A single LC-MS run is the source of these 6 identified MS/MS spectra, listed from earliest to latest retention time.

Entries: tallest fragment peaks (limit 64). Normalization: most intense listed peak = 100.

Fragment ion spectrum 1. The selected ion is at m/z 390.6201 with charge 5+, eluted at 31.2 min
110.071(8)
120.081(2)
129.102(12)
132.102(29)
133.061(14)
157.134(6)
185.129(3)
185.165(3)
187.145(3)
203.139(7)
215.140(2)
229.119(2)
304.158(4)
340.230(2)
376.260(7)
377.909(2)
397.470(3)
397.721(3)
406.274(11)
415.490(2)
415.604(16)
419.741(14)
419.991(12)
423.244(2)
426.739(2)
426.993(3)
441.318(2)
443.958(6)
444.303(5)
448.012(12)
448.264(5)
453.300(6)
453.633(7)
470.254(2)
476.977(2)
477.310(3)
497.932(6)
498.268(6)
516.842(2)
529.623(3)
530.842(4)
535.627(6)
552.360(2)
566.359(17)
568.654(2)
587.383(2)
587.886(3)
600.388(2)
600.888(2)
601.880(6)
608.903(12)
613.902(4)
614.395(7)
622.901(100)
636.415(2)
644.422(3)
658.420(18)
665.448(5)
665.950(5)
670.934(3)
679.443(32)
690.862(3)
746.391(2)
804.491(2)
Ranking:
* HGKFHGTVKAENGKLVIN (high, 90%)
Mods: none; Mass error: -0.1 ppm; Backbone bonds with an ion: 6 of 17; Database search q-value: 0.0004; From protein: Glyceraldehyde-3-phosphate dehydrogenase (GAPDH, P04406); Neutral mass: 1948.064 Da
Fragment assignments:
110.071(8) = immonium H
120.081(2) = immonium F
129.102(12) = none
132.102(29) = none
133.061(14) = y1
157.134(6) = none
185.129(3) = none
185.165(3) = none
187.145(3) = none
203.139(7) = none
215.140(2) = none
229.119(2) = y2-NH3
304.158(4) = b5(2+)
340.230(2) = none
376.260(7) = none
377.909(2) = none
397.470(3) = none
397.721(3) = none
406.274(11) = none
415.490(2) = none
415.604(16) = none
419.741(14) = none
419.991(12) = none
423.244(2) = none
426.739(2) = none
426.993(3) = none
441.318(2) = none
443.958(6) = none
444.303(5) = none
448.012(12) = none
448.264(5) = y13(3+)
453.300(6) = none
453.633(7) = none
470.254(2) = b4
476.977(2) = none
477.310(3) = none
497.932(6) = b14(3+)
498.268(6) = b14(3+)+i
516.842(2) = none
529.623(3) = none
530.842(4) = none
535.627(6) = b15(3+)
552.360(2) = none
566.359(17) = none
568.654(2) = b16(3+)
587.383(2) = none
587.886(3) = none
600.388(2) = none
600.888(2) = none
601.880(6) = none
608.903(12) = none
613.902(4) = none
614.395(7) = none
622.901(100) = none
636.415(2) = none
644.422(3) = none
658.420(18) = none
665.448(5) = none
665.950(5) = none
670.934(3) = none
679.443(32) = none
690.862(3) = none
746.391(2) = b14(2+)
804.491(2) = none

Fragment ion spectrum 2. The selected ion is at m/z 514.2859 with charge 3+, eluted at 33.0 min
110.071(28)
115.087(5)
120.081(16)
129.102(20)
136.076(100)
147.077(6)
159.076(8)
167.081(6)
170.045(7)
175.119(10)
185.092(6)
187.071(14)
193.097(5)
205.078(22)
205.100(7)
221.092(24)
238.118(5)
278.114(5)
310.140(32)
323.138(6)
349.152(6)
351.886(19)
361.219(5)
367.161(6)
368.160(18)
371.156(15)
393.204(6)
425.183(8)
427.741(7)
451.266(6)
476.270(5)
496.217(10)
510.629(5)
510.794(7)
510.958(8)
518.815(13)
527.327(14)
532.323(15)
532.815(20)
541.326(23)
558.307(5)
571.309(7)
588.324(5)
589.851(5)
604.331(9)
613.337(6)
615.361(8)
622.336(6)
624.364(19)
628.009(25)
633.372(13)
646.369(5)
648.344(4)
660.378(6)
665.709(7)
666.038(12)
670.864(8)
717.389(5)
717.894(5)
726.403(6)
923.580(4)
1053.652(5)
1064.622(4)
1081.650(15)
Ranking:
* QGGAKRVIISAPSADA (high, 90%)
Mods: none; Mass error: -0.7 ppm; Backbone bonds with an ion: 6 of 15; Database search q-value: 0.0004; From protein: Glyceraldehyde-3-phosphate dehydrogenase (GAPDH, P04406); Neutral mass: 1539.836 Da
Fragment assignments:
110.071(28) = none
115.087(5) = none
120.081(16) = none
129.102(20) = none
136.076(100) = none
147.077(6) = none
159.076(8) = none
167.081(6) = none
170.045(7) = none
175.119(10) = none
185.092(6) = none
187.071(14) = y2-H2O
193.097(5) = none
205.078(22) = y2
205.100(7) = none
221.092(24) = none
238.118(5) = none
278.114(5) = none
310.140(32) = none
323.138(6) = none
349.152(6) = none
351.886(19) = none
361.219(5) = none
367.161(6) = none
368.160(18) = none
371.156(15) = internal-PSAD
393.204(6) = none
425.183(8) = none
427.741(7) = none
451.266(6) = none
476.270(5) = none
496.217(10) = none
510.629(5) = none
510.794(7) = none
510.958(8) = none
518.815(13) = none
527.327(14) = none
532.323(15) = b11-H2O(2+)
532.815(20) = b11-NH3(2+)
541.326(23) = b11(2+)
558.307(5) = none
571.309(7) = none
588.324(5) = none
589.851(5) = b12(2+)
604.331(9) = none
613.337(6) = none
615.361(8) = none
622.336(6) = none
624.364(19) = b13-H2O(2+)
628.009(25) = none
633.372(13) = b13(2+)
646.369(5) = none
648.344(4) = none
660.378(6) = b14-NH3(2+)
665.709(7) = none
666.038(12) = none
670.864(8) = none
717.389(5) = b15-H2O(2+)
717.894(5) = b15-NH3(2+)
726.403(6) = b15(2+)
923.580(4) = b9
1053.652(5) = a11
1064.622(4) = b11-NH3
1081.650(15) = b11

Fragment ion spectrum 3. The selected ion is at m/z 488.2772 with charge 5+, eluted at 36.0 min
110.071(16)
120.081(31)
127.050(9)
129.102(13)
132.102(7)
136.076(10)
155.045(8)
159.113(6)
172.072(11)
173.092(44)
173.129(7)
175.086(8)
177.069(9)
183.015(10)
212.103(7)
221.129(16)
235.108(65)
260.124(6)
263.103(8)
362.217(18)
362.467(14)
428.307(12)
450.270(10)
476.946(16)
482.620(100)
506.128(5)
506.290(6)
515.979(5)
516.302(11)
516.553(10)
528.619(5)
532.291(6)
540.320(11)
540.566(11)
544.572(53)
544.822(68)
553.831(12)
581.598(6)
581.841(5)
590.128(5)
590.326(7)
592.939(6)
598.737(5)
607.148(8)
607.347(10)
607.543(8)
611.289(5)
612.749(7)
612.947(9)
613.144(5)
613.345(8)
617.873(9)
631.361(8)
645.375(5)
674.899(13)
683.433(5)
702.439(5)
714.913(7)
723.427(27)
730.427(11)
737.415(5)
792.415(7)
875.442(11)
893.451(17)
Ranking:
* DFLRPYTVPNKKGTRLGRYR (high, 90%)
Mods: none; Mass error: -0.3 ppm; Backbone bonds with an ion: 7 of 19; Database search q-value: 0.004; From protein: Proteasome subunit beta type-7 (PSMB7, Q99436); Neutral mass: 2436.350 Da
Fragment assignments:
110.071(16) = none
120.081(31) = immonium F
127.050(9) = none
129.102(13) = none
132.102(7) = none
136.076(10) = immonium Y
155.045(8) = none
159.113(6) = none
172.072(11) = none
173.092(44) = none
173.129(7) = none
175.086(8) = none
177.069(9) = none
183.015(10) = none
212.103(7) = internal-PN
221.129(16) = none
235.108(65) = a2
260.124(6) = none
263.103(8) = b2
362.217(18) = none
362.467(14) = none
428.307(12) = none
450.270(10) = y11(3+)
476.946(16) = none
482.620(100) = y12(3+)
506.128(5) = none
506.290(6) = none
515.979(5) = none
516.302(11) = none
516.553(10) = none
528.619(5) = none
532.291(6) = b4
540.320(11) = none
540.566(11) = none
544.572(53) = none
544.822(68) = y9-H2O(2+)
553.831(12) = y9(2+)
581.598(6) = none
581.841(5) = none
590.128(5) = none
590.326(7) = none
592.939(6) = none
598.737(5) = none
607.148(8) = none
607.347(10) = none
607.543(8) = none
611.289(5) = none
612.749(7) = none
612.947(9) = none
613.144(5) = none
613.345(8) = none
617.873(9) = y10(2+)
631.361(8) = none
645.375(5) = none
674.899(13) = y11(2+)
683.433(5) = none
702.439(5) = none
714.913(7) = y12-NH3(2+)
723.427(27) = y12(2+)
730.427(11) = none
737.415(5) = none
792.415(7) = none
875.442(11) = b7-H2O
893.451(17) = b7

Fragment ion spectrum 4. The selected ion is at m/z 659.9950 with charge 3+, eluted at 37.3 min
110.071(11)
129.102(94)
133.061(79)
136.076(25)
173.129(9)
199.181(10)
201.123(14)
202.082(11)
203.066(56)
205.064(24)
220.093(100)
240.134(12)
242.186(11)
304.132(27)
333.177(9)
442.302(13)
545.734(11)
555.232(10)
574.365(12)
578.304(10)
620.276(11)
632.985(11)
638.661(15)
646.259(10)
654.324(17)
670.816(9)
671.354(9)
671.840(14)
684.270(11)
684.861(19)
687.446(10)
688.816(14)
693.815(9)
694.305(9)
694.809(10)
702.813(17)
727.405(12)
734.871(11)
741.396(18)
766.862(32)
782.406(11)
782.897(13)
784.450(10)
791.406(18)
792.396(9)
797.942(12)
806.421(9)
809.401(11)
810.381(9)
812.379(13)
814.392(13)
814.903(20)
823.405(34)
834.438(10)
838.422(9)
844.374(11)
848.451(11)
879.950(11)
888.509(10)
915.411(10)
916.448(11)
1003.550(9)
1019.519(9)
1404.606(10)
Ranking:
* M[+15.9949]GVNHEKYDNSLKIISN (very high, 99%)
Mods: oxidation on M1; Mass error: +0.3 ppm; Backbone bonds with an ion: 13 of 16; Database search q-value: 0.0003; From protein: Glyceraldehyde-3-phosphate dehydrogenase (GAPDH, P04406); Neutral mass: 1976.963 Da
Fragment assignments:
110.071(11) = immonium H
129.102(94) = none
133.061(79) = y1
136.076(25) = immonium Y
173.129(9) = internal-SL-CO
199.181(10) = none
201.123(14) = internal-SL
202.082(11) = y2-H2O
203.066(56) = y2-NH3
205.064(24) = b2
220.093(100) = y2
240.134(12) = b3-CH4SO
242.186(11) = internal-LK
304.132(27) = b3
333.177(9) = y3
442.302(13) = internal-SLKI
545.734(11) = b9(2+)
555.232(10) = b5
574.365(12) = y5
578.304(10) = none
620.276(11) = b6-CH4SO
632.985(11) = none
638.661(15) = precursor-CH4SO(3+)
646.259(10) = none
654.324(17) = precursor-NH3(3+)
670.816(9) = none
671.354(9) = none
671.840(14) = none
684.270(11) = b6
684.861(19) = none
687.446(10) = y6
688.816(14) = none
693.815(9) = b12-H2O(2+)
694.305(9) = b12-NH3(2+)
694.809(10) = b12-NH3(2+)+i
702.813(17) = b12(2+)
727.405(12) = none
734.871(11) = none
741.396(18) = none
766.862(32) = b13(2+)
782.406(11) = none
782.897(13) = none
784.450(10) = none
791.406(18) = none
792.396(9) = none
797.942(12) = none
806.421(9) = none
809.401(11) = none
810.381(9) = none
812.379(13) = b7
814.392(13) = b14-H2O(2+)
814.903(20) = b14-NH3(2+)
823.405(34) = b14(2+)
834.438(10) = none
838.422(9) = none
844.374(11) = none
848.451(11) = none
879.950(11) = b15(2+)
888.509(10) = y8
915.411(10) = none
916.448(11) = none
1003.550(9) = y9
1019.519(9) = none
1404.606(10) = b12

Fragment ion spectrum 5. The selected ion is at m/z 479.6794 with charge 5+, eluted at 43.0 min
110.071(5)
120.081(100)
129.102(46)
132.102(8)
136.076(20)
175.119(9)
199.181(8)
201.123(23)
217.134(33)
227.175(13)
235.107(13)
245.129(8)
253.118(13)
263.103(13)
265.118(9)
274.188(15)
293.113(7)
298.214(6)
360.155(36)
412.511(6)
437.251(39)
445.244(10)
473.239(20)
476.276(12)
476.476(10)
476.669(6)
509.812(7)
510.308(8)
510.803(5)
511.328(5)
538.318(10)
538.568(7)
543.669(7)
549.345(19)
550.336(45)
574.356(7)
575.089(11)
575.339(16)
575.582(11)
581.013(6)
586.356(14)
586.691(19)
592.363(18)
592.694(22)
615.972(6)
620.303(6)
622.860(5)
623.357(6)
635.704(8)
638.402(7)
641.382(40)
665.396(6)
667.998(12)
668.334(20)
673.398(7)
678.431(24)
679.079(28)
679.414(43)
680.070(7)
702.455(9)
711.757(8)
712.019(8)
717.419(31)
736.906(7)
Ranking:
* PFDLFENKKKKNNIKLYVR (very high, 99%)
Mods: none; Mass error: +1.0 ppm; Backbone bonds with an ion: 14 of 18; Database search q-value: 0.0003; Neutral mass: 2393.361 Da
Fragment assignments:
110.071(5) = none
120.081(100) = immonium F
129.102(46) = none
132.102(8) = none
136.076(20) = immonium Y
175.119(9) = y1
199.181(8) = none
201.123(23) = none
217.134(33) = a2
227.175(13) = none
235.107(13) = internal-FD-CO
245.129(8) = b2
253.118(13) = none
263.103(13) = internal-FD
265.118(9) = none
274.188(15) = y2
293.113(7) = none
298.214(6) = none
360.155(36) = b3
412.511(6) = none
437.251(39) = y3
445.244(10) = a4
473.239(20) = b4
476.276(12) = precursor-NH3(5+)
476.476(10) = precursor-NH3(5+)+i
476.669(6) = none
509.812(7) = none
510.308(8) = y8(2+)
510.803(5) = none
511.328(5) = y12(3+)
538.318(10) = none
538.568(7) = none
543.669(7) = none
549.345(19) = y13(3+)
550.336(45) = y4
574.356(7) = y9(2+)
575.089(11) = none
575.339(16) = none
575.582(11) = none
581.013(6) = none
586.356(14) = none
586.691(19) = none
592.363(18) = y14(3+)
592.694(22) = y14(3+)+i
615.972(6) = none
620.303(6) = b5
622.860(5) = none
623.357(6) = none
635.704(8) = none
638.402(7) = y10(2+)
641.382(40) = y15(3+)
665.396(6) = none
667.998(12) = none
668.334(20) = none
673.398(7) = none
678.431(24) = y5
679.079(28) = y16(3+)
679.414(43) = y16(3+)+i
680.070(7) = none
702.455(9) = none
711.757(8) = none
712.019(8) = none
717.419(31) = y17(3+)
736.906(7) = b12-NH3(2+)

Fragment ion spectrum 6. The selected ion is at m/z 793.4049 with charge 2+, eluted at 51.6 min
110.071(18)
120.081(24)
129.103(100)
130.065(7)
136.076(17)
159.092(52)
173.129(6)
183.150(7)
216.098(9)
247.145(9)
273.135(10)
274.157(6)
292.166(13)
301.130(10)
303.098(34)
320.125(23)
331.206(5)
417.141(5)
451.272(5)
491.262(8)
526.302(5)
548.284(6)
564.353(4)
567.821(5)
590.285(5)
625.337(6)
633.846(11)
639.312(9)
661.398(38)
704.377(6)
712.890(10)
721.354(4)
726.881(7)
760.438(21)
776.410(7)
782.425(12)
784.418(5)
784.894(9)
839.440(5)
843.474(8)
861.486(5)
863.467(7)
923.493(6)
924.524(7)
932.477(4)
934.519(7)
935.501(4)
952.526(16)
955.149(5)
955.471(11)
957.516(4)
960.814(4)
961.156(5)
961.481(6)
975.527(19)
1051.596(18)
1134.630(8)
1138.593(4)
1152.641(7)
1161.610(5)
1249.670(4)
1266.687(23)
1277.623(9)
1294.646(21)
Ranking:
* KYPIEHGIITNWD (very high, 99%)
Mods: none; Mass error: +1.0 ppm; Backbone bonds with an ion: 6 of 12; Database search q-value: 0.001; Neutral mass: 1584.795 Da
Fragment assignments:
110.071(18) = immonium H
120.081(24) = none
129.103(100) = none
130.065(7) = none
136.076(17) = immonium Y
159.092(52) = immonium W
173.129(6) = none
183.150(7) = none
216.098(9) = none
247.145(9) = none
273.135(10) = none
274.157(6) = b2-H2O
292.166(13) = b2
301.130(10) = none
303.098(34) = none
320.125(23) = y2
331.206(5) = none
417.141(5) = y3-NH3
451.272(5) = none
491.262(8) = none
526.302(5) = b9(2+)
548.284(6) = none
564.353(4) = none
567.821(5) = b10-H2O(2+)
590.285(5) = none
625.337(6) = b11-NH3(2+)
633.846(11) = b11(2+)
639.312(9) = y11-NH3(2+)
661.398(38) = none
704.377(6) = none
712.890(10) = none
721.354(4) = none
726.881(7) = b12(2+)
760.438(21) = none
776.410(7) = none
782.425(12) = none
784.418(5) = none
784.894(9) = precursor-NH3(2+)
839.440(5) = none
843.474(8) = none
861.486(5) = none
863.467(7) = none
923.493(6) = none
924.524(7) = none
932.477(4) = none
934.519(7) = none
935.501(4) = none
952.526(16) = none
955.149(5) = none
955.471(11) = y8
957.516(4) = none
960.814(4) = none
961.156(5) = none
961.481(6) = none
975.527(19) = none
1051.596(18) = b9
1134.630(8) = b10-H2O
1138.593(4) = none
1152.641(7) = b10
1161.610(5) = none
1249.670(4) = b11-NH3
1266.687(23) = b11
1277.623(9) = y11-NH3
1294.646(21) = y11

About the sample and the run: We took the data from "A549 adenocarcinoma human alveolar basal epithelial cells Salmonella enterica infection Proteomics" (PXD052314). The study covers Escherichia coli and Homo sapiens. Experimental condition: strain: A549; material: cells. Proteolytic digestion was not part of the sample preparation. Instrument: Orbitrap Exploris 480 (fragmentation by HCD).